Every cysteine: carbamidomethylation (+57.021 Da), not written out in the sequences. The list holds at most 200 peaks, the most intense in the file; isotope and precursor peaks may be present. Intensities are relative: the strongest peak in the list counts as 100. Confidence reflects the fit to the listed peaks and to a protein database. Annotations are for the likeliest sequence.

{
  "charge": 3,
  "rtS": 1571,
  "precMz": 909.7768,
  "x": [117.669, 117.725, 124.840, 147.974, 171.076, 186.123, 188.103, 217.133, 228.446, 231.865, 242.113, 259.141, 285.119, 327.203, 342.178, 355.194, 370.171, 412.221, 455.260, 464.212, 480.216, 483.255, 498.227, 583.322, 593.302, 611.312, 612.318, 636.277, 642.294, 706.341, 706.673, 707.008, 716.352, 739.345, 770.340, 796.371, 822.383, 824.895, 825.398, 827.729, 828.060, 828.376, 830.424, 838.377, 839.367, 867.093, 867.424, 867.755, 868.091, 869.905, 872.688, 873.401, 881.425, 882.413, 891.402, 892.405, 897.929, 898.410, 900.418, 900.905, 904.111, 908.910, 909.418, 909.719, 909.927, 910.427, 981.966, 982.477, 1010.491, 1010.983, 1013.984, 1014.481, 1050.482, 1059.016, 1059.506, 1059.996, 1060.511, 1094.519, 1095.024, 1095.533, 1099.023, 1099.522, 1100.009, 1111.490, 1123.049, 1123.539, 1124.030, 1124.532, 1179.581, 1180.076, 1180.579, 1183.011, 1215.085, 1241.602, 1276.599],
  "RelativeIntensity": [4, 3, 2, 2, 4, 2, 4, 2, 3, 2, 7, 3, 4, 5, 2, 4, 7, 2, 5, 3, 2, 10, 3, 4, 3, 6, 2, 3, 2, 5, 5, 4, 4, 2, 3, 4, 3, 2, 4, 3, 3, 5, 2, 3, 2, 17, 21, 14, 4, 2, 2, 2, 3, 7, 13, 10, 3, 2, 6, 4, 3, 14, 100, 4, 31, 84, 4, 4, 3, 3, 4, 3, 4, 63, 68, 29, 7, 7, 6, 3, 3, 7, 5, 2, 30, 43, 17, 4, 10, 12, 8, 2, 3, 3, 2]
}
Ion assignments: y(21)^2+ (897.929); y(23)^2+ +PA (981.966); y(24)^2+ +G (1010.491); y(25)^2+ +P (1059.016); y(26)^2+ +A (1094.519); y(27)^2+ +G (1123.049); y(28)^2+ +I (1179.581); y(29)^2+ +A (1215.085); y(31)^3+ +P(ox)G (867.093); b(3) +GAP(ox) (242.113); b(5) +GA (370.171); b(6) +I (483.255); b(8) +GA (611.312); y(19)-H2O^2+ (824.895); y(19)-NH3^2+ (825.398); y(25)-NH3^2+ (1050.482); b(8)-H2O (593.302); a(5) (342.178); a(6) (455.260); a(8) (583.322); prec-NH3^3+ (904.111); int P(ox)G (171.076); int P(ox)GAIG (412.221); b(8) 13C (612.318); y(31)^3+ 13C (867.424); y(31)^3+ 13C2 (867.755); y(31)^3+ 13C3 (868.091); y(26)^2+ 13C (1095.024); y(26)^2+ 13C2 (1095.533); y(28)^2+ 13C (1180.076); y(28)^2+ 13C2 (1180.579)
Putative peptide: GAP(ox)GAIGAPGPAGASGDRGEAGAAGPSGPAGPR
Reliability: uncertain, 40%
Precursor neutral mass: 2726.309 Da

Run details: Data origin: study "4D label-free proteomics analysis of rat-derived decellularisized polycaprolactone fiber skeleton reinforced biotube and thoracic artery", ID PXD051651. The biological material was derived from Rattus norvegicus. Recorded for this sample: material: decellularized polycaprolactone fiber reinforced biotube. The proteins underwent trypsin digestion. Instrument used: Orbitrap Fusion. Fragmentation used: HCD.